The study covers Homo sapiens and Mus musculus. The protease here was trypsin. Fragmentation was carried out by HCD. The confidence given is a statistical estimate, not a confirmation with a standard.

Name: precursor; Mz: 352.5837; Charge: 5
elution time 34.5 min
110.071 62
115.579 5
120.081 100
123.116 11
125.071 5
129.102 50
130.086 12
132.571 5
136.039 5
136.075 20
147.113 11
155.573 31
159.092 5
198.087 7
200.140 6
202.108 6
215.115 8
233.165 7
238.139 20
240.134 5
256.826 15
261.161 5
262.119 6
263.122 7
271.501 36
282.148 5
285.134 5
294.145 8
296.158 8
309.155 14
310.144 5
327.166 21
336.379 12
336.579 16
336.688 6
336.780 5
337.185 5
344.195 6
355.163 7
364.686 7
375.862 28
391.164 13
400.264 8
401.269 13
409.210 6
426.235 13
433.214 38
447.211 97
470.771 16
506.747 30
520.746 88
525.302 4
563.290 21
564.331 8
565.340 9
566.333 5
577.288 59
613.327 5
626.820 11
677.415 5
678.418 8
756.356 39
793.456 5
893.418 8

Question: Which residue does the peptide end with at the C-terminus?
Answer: It is lysine (K).

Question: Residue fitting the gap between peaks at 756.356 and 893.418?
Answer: Measured gap 137.062 versus residue mass 137.059: a match to histidine (H).

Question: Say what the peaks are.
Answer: {"147.113": "y_1+ +K", "294.145": "y_2+ +M[Oxidation]", "433.214": "b_3+ +FRE", "756.356": "b_5+ +WH", "893.418": "b_6+ +H", "447.211": "b_6++", "520.746": "b_7++ +F", "577.288": "b_8++ +L", "626.820": "b_9++ +V", "129.102": "y_1-H2O+", "130.086": "y_1-NH3+", "344.195": "y_3-CH4SO+", "391.164": "y_3-NH3+", "233.165": "int. FL-CO", "261.161": "int. FL", "285.134": "int. HF", "110.071": "immonium H", "120.081": "immonium F", "159.092": "immonium W"}

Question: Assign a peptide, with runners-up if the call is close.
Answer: FREWHHFLVVNM[Oxidation]K, very strong